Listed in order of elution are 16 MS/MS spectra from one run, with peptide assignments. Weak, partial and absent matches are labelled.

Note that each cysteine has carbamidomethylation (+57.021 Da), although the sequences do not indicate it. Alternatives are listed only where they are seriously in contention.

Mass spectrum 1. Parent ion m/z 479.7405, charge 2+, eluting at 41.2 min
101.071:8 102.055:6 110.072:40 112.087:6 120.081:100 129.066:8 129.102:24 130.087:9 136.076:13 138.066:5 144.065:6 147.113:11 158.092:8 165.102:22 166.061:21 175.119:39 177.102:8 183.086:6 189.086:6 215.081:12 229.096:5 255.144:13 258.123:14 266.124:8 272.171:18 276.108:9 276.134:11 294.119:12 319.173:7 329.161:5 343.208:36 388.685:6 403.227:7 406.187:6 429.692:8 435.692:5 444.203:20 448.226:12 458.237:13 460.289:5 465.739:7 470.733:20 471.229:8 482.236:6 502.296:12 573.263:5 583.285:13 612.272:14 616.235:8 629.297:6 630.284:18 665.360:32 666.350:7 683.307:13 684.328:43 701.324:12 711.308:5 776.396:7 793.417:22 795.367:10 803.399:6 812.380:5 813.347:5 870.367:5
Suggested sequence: [Formyl]-HQYVVER, probability 0.90
Annotated peaks: 110.072 -> imm H | 175.119 -> y1 | 665.360 -> y5 | 793.417 -> y6 | 166.061 -> b1 | 470.733 -> p-H2O++ | 136.076 -> imm Y | 294.119 -> b2 | 502.296 -> y4 | 276.108 -> b2-H2O | 158.092 -> y1-NH3 | 471.229 -> p-NH3++ | 101.071 -> imm Q | 266.124 -> a2 | 776.396 -> y6-NH3 | 403.227 -> y3 | 112.087 -> imm R-NH3 | 102.055 -> imm E | 138.066 -> a1

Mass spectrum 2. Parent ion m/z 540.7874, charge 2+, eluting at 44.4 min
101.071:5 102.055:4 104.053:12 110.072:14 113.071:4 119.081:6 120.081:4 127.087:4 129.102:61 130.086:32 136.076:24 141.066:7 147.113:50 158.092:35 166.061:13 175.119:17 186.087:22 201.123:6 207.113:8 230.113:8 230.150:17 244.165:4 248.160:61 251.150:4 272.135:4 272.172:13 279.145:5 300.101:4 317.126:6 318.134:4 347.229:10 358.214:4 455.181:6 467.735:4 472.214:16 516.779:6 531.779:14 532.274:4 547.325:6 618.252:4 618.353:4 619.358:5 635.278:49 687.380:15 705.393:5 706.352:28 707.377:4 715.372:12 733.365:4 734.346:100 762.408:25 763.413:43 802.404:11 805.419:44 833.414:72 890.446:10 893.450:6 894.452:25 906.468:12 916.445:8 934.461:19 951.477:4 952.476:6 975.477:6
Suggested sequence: S[Formyl]RAEYVVTK, probability 0.50; [Formyl]-SRAEYVVTK, probability 0.35
The fragments leave the site open.
Annotated peaks (first sequence): 734.346 -> b6 | 833.414 -> b7 | 129.102 -> y1-H2O | 248.160 -> y2 | 147.113 -> y1 | 635.278 -> b5 | 805.419 -> a7 | 130.086 -> y1-NH3 | 706.352 -> a6 | 136.076 -> imm Y | 934.461 -> b8 | 230.150 -> y2-H2O | 472.214 -> b4 | 531.779 -> p-H2O++ | 906.468 -> a8 | 347.229 -> y3 | 916.445 -> b8-H2O | 201.123 -> internal VT | 272.135 -> b2 | 618.252 -> b5-NH3 | 102.055 -> imm E | 467.735 -> b8++ | 532.274 -> p-NH3++

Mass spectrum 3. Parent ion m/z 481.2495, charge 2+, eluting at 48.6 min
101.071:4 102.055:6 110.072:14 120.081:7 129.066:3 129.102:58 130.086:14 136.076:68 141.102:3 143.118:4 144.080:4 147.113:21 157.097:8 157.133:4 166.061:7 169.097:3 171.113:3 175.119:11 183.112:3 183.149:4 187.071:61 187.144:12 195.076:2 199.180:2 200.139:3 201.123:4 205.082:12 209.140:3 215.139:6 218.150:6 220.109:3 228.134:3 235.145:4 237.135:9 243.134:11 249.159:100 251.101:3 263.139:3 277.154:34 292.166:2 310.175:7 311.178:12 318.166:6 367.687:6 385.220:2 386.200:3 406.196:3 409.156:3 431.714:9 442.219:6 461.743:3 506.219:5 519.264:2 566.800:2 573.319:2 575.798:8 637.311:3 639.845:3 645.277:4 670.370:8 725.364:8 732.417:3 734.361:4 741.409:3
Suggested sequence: VHYMNVAK, probability 0.75
Annotated peaks: 136.076 -> imm Y | 129.102 -> y1-H2O | 147.113 -> y1 | 110.072 -> imm H | 130.086 -> y1-NH3 | 431.714 -> y7++ | 237.135 -> b2 | 725.364 -> y6 | 218.150 -> y2 | 201.123 -> y2-NH3 | 645.277 -> b5 | 209.140 -> a2 | 200.139 -> y2-H2O | 409.156 -> internal YMN

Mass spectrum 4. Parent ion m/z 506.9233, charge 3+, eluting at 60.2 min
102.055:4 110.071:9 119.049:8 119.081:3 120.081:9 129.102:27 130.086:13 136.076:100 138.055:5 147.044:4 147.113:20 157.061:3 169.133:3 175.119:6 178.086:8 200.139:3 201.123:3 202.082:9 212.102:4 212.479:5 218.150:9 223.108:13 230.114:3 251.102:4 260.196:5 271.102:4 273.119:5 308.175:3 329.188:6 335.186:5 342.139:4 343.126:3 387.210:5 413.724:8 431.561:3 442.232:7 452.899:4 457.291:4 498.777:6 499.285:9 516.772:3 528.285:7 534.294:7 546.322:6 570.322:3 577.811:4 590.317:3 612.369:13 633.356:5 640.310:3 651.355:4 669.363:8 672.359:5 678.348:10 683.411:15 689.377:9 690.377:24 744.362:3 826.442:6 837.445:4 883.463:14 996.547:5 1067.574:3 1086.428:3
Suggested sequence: YSNSALGHVNS[Formyl]TIK, probability 0.55; YSNSALGHVNST[Formyl]IK, probability 0.30
The fragments leave the site open.
Annotated peaks (first sequence): 136.076 -> imm Y | 129.102 -> y1-H2O | 147.113 -> y1 | 883.463 -> y8 | 223.108 -> a2 | 130.086 -> y1-NH3 | 678.348 -> y13++ | 689.377 -> y6 | 110.071 -> imm H | 202.082 -> internal SN | 413.724 -> y7++ | 534.294 -> y10++ | 442.232 -> y8++ | 498.777 -> y9++ | 826.442 -> y7 | 996.547 -> y9 | 672.359 -> y6-NH3 | 260.196 -> y2 | 273.119 -> internal NSA | 251.102 -> b2 | 577.811 -> y11++ | 1067.574 -> y10 | 590.317 -> y5

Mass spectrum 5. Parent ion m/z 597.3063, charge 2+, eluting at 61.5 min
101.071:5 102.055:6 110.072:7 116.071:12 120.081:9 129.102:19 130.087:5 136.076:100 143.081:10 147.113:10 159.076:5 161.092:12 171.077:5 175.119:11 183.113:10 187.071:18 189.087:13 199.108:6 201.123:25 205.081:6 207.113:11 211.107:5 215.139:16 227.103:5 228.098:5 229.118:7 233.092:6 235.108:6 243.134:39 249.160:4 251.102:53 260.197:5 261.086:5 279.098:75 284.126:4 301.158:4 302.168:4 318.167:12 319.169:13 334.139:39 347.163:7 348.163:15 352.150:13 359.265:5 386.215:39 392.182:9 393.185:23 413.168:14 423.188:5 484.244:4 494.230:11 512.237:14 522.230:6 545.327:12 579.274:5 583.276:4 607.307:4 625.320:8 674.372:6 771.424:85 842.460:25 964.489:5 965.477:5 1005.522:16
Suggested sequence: STYAPEGEVLK, probability 0.99
Annotated peaks: 136.076 -> imm Y | 771.424 -> y7 | 334.139 -> b3-H2O | 386.215 -> y7++ | 201.123 -> internal EV-CO | 842.460 -> y8 | 129.102 -> y1-H2O | 187.071 -> internal EG | 1005.522 -> y9 | 413.168 -> internal PEGE | 512.237 -> internal PEGEV | 189.087 -> b2 | 352.150 -> b3 | 545.327 -> y5 | 161.092 -> a2 | 207.113 -> internal YA-CO | 147.113 -> y1 | 625.320 -> internal PEGEVL | 229.118 -> internal EV | 102.055 -> imm E | 199.108 -> internal PE-CO | 674.372 -> y6 | 235.108 -> internal YA | 130.087 -> y1-NH3 | 171.077 -> b2-H2O | 227.103 -> internal PE | 159.076 -> internal EG-CO | 359.265 -> y3 | 211.107 -> internal EV-H2O | 423.188 -> b4 | 260.197 -> y2 | 284.126 -> internal PEG

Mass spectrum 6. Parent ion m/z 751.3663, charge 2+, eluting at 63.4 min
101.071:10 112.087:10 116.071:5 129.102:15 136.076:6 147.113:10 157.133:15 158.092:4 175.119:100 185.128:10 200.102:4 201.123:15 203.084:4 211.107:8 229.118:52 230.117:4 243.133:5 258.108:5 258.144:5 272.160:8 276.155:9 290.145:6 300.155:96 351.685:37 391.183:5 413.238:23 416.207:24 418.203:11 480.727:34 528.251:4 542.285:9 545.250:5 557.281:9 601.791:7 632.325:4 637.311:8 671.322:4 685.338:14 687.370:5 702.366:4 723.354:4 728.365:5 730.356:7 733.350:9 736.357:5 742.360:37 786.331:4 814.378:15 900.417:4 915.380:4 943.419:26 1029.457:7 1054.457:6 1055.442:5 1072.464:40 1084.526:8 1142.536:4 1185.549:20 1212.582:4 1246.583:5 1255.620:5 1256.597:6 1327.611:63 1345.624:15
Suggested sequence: [Formyl]-SLALEEEQRQDR, probability 0.80; S[Formyl]LALEEEQRQDR, probability 0.05
The fragments leave the site open.
Annotated peaks (first sequence): 175.119 -> y1 | 300.155 -> b3 | 1327.611 -> b11 | 229.118 -> b2 | 1072.464 -> y8-NH3 | 742.360 -> p-H2O++ | 480.727 -> y7++ | 943.419 -> y7-NH3 | 416.207 -> y6++ | 413.238 -> b4 | 1185.549 -> y9-NH3 | 157.133 -> internal LA-CO | 201.123 -> a2 | 814.378 -> y6-NH3 | 685.338 -> y5-NH3 | 418.203 -> y3 | 185.128 -> internal LA | 112.087 -> imm R-NH3 | 101.071 -> imm Q | 542.285 -> b5 | 557.281 -> y4-NH3 | 637.311 -> y10++ | 272.160 -> a3 | 1084.526 -> b9 | 211.107 -> b2-H2O | 601.791 -> y9++ | 290.145 -> y2 | 243.133 -> internal LE | 545.250 -> y8++ | 258.108 -> internal EQ | 1212.582 -> b10 | 158.092 -> y1-NH3 | 528.251 -> internal QRQD | 671.322 -> b6 | 702.366 -> y5

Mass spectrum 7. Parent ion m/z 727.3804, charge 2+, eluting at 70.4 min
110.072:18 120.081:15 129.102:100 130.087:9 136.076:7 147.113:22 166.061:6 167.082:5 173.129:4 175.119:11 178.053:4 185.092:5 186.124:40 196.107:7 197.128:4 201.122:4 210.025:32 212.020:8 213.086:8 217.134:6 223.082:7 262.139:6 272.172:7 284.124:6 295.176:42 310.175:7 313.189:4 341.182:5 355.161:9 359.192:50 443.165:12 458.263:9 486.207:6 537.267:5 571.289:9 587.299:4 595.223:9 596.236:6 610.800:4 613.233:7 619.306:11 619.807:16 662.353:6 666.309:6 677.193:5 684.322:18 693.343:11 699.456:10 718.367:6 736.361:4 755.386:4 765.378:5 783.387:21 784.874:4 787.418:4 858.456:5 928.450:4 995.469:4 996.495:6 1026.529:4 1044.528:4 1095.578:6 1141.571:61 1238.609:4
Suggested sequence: [Formyl]-VGKPGEASIEVPDK, probability 0.75
Annotated peaks: 129.102 -> y1-H2O | 1141.571 -> y11 | 359.192 -> y3 | 295.176 -> b3-H2O | 147.113 -> y1 | 355.161 -> internal PGEA | 571.289 -> y11++ | 130.087 -> y1-NH3 | 458.263 -> y4 | 1095.578 -> b11 | 262.139 -> y2 | 996.495 -> b10 | 284.124 -> internal PGE | 718.367 -> p-H2O++ | 341.182 -> y3-H2O | 858.456 -> y8 | 185.092 -> b2 | 167.082 -> b2-H2O | 587.299 -> y5 | 1044.528 -> y10 | 736.361 -> b8-H2O | 787.418 -> y7 | 313.189 -> b3

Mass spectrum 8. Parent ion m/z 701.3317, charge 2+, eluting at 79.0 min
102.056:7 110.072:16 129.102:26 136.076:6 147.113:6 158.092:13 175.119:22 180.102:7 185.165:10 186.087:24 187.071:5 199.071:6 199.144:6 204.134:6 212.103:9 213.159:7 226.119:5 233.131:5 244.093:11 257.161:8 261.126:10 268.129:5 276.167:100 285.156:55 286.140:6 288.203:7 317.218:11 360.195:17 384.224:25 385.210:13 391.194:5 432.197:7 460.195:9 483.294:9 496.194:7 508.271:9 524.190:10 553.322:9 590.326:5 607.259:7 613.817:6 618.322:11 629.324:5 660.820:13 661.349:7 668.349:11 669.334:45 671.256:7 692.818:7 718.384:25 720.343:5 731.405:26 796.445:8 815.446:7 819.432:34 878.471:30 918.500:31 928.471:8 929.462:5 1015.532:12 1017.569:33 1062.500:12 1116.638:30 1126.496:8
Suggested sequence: [Formyl]-M[Oxidation]PNHFLQVDTR, probability 0.90
Annotated peaks: 276.167 -> y2 | 669.334 -> p-CH4SO++ | 878.471 -> y7 | 731.405 -> y6 | 175.119 -> y1 | 110.072 -> imm H | 158.092 -> y1-NH3 | 1015.532 -> y8 | 1062.500 -> b9-CH4SO | 618.322 -> y5 | 524.190 -> b4 | 508.271 -> y8++ | 460.195 -> b4-CH4SO | 1126.496 -> b9 | 671.256 -> b5 | 496.194 -> a4 | 607.259 -> b5-CH4SO | 692.818 -> p-NH3++ | 613.817 -> y10++ | 720.343 -> b6-CH4SO | 391.194 -> y3

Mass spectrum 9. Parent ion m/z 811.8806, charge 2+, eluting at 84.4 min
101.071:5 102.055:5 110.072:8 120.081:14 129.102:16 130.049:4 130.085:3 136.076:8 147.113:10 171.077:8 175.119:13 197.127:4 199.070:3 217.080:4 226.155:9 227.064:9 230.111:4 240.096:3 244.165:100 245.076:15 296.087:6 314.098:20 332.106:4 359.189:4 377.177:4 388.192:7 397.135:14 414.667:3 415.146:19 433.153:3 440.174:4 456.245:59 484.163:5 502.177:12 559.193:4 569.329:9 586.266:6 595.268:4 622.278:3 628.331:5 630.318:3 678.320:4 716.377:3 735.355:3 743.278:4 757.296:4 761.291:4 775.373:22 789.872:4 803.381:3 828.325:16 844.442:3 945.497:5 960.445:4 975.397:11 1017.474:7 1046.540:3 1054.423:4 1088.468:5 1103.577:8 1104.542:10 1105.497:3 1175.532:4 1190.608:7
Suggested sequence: [Formyl]-SESTSGTTQFIPDPK, probability 0.75; S[Formyl]ESTSGTTQFIPDPK, probability 0.10
The fragments leave the site open.
Annotated peaks (first sequence): 244.165 -> y2 | 456.245 -> y4 | 314.098 -> b3-H2O | 415.146 -> b4-H2O | 129.102 -> y1-H2O | 245.076 -> b2 | 120.081 -> imm F | 502.177 -> b5-H2O | 147.113 -> y1 | 569.329 -> y5 | 226.155 -> y2-H2O | 227.064 -> b2-H2O | 1103.577 -> y10 | 1190.608 -> y11 | 945.497 -> y8 | 102.055 -> imm E | 101.071 -> imm Q | 332.106 -> b3 | 761.291 -> b8-H2O | 559.193 -> b6-H2O | 230.111 -> internal TQ | 377.177 -> internal TQF | 1054.423 -> b10 | 217.080 -> a2 | 359.189 -> y3 | 844.442 -> y7 | 803.381 -> p-NH3++ | 1046.540 -> y9 | 130.085 -> y1-NH3 | 433.153 -> b4

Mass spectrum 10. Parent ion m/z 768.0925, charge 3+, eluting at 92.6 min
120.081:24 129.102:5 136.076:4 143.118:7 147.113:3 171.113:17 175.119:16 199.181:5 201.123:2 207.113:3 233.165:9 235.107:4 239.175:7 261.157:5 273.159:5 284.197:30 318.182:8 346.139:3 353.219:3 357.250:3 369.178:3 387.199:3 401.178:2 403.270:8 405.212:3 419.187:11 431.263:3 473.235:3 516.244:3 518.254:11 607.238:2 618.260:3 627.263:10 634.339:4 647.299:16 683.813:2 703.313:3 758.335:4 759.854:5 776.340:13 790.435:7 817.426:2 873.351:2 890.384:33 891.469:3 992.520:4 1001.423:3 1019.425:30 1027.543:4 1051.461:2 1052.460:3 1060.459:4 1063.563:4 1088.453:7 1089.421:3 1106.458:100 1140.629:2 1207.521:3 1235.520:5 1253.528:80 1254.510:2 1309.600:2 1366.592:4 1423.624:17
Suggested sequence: SGTNIAAGKAVGIVATTGVSTEIGK, probability 0.90
Annotated peaks: 790.435 -> y8 | 129.102 -> y1-H2O | 992.520 -> y10 | 1063.563 -> y11 | 1027.543 -> b12 | 634.339 -> y6 | 387.199 -> y8-NH3++ | 147.113 -> y1 | 891.469 -> y9 | 473.235 -> b5 | 1140.629 -> b13

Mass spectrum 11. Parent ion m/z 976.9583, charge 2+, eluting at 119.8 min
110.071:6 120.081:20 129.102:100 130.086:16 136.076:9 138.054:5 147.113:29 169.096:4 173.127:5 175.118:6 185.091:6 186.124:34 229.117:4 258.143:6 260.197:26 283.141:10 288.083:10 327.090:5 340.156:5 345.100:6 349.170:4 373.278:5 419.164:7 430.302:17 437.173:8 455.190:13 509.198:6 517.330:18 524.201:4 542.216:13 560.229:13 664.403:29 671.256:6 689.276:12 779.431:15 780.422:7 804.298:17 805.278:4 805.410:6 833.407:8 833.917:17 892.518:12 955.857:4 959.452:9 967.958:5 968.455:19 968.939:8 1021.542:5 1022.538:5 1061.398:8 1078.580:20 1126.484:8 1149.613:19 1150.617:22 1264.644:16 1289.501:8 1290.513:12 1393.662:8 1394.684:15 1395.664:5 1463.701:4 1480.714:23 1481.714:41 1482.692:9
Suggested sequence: [Formyl]-SGDGKSEDAGELDFSGLLK, probability 0.85
Annotated peaks: 129.102 -> y1-H2O | 1481.714 -> y14 isotope | 186.124 -> internal GK | 147.113 -> y1 | 664.403 -> y6 | 260.197 -> y2 | 1480.714 -> y14 | 1150.617 -> y11 isotope | 120.081 -> imm F | 1078.580 -> y10 | 968.455 -> p-NH3++ | 1149.613 -> y11 | 517.330 -> y5 | 430.302 -> y4 | 804.298 -> b8 | 1264.644 -> y12 | 130.086 -> y1-NH3 | 779.431 -> y7 | 560.229 -> b6 | 455.190 -> b5-H2O | 542.216 -> b6-H2O | 892.518 -> y8 | 1290.513 -> b13 isotope | 689.276 -> b7 | 288.083 -> b3 | 1289.501 -> b13 | 833.407 -> y16++ | 1061.398 -> b11 | 1393.662 -> y13 | 345.100 -> b4 | 258.143 -> internal SGL | 671.256 -> b7-H2O | 327.090 -> b4-H2O | 967.958 -> p-H2O++ | 373.278 -> y3 | 1022.538 -> y9 isotope | 1021.542 -> y9 | 229.117 -> internal LD | 1463.701 -> y14-NH3

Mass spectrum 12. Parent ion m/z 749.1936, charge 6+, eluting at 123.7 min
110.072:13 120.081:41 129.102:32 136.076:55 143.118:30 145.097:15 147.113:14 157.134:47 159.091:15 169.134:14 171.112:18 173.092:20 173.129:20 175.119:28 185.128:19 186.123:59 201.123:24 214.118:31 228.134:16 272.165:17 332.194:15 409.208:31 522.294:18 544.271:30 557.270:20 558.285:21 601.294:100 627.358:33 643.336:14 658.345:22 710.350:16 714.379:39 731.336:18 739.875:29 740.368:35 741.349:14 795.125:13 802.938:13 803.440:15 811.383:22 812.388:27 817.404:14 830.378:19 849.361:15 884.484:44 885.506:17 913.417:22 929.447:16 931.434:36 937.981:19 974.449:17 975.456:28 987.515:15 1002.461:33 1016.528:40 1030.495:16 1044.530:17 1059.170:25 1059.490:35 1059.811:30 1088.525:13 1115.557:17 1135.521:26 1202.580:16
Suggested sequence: no reliable match

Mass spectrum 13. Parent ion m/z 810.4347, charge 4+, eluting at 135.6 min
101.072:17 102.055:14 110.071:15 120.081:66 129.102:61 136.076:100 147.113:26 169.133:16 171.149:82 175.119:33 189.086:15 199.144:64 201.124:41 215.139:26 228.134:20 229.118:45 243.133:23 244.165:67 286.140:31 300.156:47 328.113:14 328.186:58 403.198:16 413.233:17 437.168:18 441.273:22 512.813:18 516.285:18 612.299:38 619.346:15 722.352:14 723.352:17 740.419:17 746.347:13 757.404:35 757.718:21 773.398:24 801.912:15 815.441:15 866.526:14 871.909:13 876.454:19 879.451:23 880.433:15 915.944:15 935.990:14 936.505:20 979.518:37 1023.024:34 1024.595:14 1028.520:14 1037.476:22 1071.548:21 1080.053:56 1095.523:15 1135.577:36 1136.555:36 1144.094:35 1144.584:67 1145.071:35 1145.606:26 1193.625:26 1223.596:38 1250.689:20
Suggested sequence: VVELLADIVQNSSLEDS[Formyl]QIEKERDVILR, probability 0.30
Annotated peaks: 171.149 -> a2 | 199.144 -> b2 | 328.186 -> b3 | 1080.053 -> y18++ | 300.156 -> internal LAD | 979.518 -> y16++ | 1135.577 -> y19-NH3++ | 1144.094 -> y19++ | 1023.024 -> y17++ | 175.119 -> y1 | 1193.625 -> y20++ | 879.451 -> y14++ | 441.273 -> b4 | 1071.548 -> y18-NH3++ | 740.419 -> b7 | 101.072 -> imm Q | 935.990 -> y15++ | 102.055 -> imm E

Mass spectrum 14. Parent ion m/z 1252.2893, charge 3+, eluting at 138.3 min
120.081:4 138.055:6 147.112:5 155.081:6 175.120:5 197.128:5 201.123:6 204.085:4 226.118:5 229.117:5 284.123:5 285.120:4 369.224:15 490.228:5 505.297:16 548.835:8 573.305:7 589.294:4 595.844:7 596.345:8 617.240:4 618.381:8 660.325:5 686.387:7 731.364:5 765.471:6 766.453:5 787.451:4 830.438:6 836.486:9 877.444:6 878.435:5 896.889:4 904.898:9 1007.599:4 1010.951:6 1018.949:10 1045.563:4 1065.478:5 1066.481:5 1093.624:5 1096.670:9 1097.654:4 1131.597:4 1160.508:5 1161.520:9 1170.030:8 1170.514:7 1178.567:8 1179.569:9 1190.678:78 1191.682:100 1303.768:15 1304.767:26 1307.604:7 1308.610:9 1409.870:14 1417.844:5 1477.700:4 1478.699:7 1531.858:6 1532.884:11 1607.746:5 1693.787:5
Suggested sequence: ATEP[Oxidation]QNCHLIEGLENGSEDIDILPSGLAFISTGLK, probability 0.30
Annotated peaks: 1191.682 -> y12 isotope | 1190.678 -> y12 | 505.297 -> y5 | 1303.768 -> y13 | 836.486 -> y8 | 596.345 -> y12++ isotope | 618.381 -> y6 | 595.844 -> y12++ | 573.305 -> internal PSGLAF | 201.123 -> y4-NH3++ | 1531.858 -> y15 | 155.081 -> b2-H2O | 284.123 -> b3-H2O | 1093.624 -> y11 | 147.112 -> y1 | 120.081 -> imm F

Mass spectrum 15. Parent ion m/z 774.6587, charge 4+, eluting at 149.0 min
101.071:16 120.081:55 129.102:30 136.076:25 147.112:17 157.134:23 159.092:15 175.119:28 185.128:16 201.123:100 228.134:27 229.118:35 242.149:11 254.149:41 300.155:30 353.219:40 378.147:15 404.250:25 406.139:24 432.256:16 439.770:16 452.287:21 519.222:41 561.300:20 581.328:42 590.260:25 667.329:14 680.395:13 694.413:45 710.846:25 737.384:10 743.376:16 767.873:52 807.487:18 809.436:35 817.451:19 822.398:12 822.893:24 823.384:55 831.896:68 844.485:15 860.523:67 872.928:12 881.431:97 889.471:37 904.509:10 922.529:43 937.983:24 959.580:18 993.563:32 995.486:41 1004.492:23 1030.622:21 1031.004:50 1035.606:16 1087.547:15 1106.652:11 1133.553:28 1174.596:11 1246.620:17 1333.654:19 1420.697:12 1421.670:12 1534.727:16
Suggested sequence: DLPK[Formyl]VVELLADIVQNSSLEDSQIEKER, probability 0.60; [Formyl]-DLPKVVELLADIVQNSSLEDSQIEKER, probability 0.25
The fragments leave the site open.
Annotated peaks (first sequence): 201.123 -> a2 | 881.431 -> y15++ | 831.896 -> y14++ | 823.384 -> y14-NH3++ | 767.873 -> y13++ | 1031.004 -> y18++ | 694.413 -> internal PK[Formyl]VVEL | 922.529 -> b8 | 581.328 -> b5 | 995.486 -> y17++ | 254.149 -> internal PK[Formyl] | 353.219 -> internal PK[Formyl]V | 889.471 -> y7 | 809.436 -> b7 | 229.118 -> b2 | 300.155 -> internal LAD | 175.119 -> y1 | 228.134 -> internal VQ | 710.846 -> y12++ | 822.893 -> y14-H2O++ | 937.983 -> y16++ | 1004.492 -> y8 | 157.134 -> internal LA-CO | 452.287 -> internal PK[Formyl]VV | 561.300 -> y4 | 1333.654 -> y11 | 1246.620 -> y10 | 1534.727 -> y13 | 1035.606 -> b9 | 101.071 -> imm Q | 432.256 -> y3 | 185.128 -> internal LA | 1087.547 -> y19++ | 667.329 -> y11++ | 680.395 -> b6 | 872.928 -> y15-NH3++ | 1420.697 -> y12 | 1106.652 -> b10 | 242.149 -> internal QI | 904.509 -> b8-H2O

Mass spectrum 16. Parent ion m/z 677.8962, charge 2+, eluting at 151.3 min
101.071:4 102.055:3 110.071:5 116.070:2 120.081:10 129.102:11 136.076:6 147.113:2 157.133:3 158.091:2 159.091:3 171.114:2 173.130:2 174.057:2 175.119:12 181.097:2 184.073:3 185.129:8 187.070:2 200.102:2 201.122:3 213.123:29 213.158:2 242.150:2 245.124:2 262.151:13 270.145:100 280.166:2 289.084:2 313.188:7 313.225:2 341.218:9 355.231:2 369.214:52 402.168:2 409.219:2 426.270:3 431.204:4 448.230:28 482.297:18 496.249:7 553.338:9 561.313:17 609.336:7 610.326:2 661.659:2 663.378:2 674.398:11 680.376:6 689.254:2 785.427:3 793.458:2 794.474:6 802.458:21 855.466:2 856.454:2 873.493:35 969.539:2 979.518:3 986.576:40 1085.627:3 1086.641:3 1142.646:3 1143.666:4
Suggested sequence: [Formyl]-ALGVLAQLIWSR, probability 0.90
Annotated peaks: 270.145 -> b3 | 369.214 -> b4 | 986.576 -> y8 | 873.493 -> y7 | 213.123 -> b2 | 448.230 -> y3 | 802.458 -> y6 | 482.297 -> b5 | 561.313 -> y4 | 262.151 -> y2 | 175.119 -> y1 | 674.398 -> y5 | 341.218 -> a4 | 553.338 -> b6 | 185.129 -> a2 | 313.188 -> internal LAQ | 794.474 -> b8 | 431.204 -> y3-NH3 | 101.071 -> imm Q | 159.091 -> imm W | 426.270 -> internal LAQL | 785.427 -> y6-NH3 | 242.150 -> a3 | 200.102 -> internal AQ | 158.091 -> y1-NH3 | 245.124 -> y2-NH3 | 213.158 -> internal VL | 171.114 -> internal LG | 355.231 -> internal QLI | 663.378 -> b7-H2O

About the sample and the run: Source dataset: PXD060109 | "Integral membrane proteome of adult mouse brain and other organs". Species sampled: Mus musculus. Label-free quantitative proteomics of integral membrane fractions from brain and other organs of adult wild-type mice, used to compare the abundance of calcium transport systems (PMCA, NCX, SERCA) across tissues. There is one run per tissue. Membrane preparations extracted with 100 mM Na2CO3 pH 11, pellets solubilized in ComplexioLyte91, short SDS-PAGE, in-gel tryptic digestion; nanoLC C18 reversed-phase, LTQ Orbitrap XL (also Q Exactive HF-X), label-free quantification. Sample conditions: genotype: wild type; material: skeletal muscle; extract: integral membrane fraction (carbonate-extracted); time: adult. Digestion: trypsin.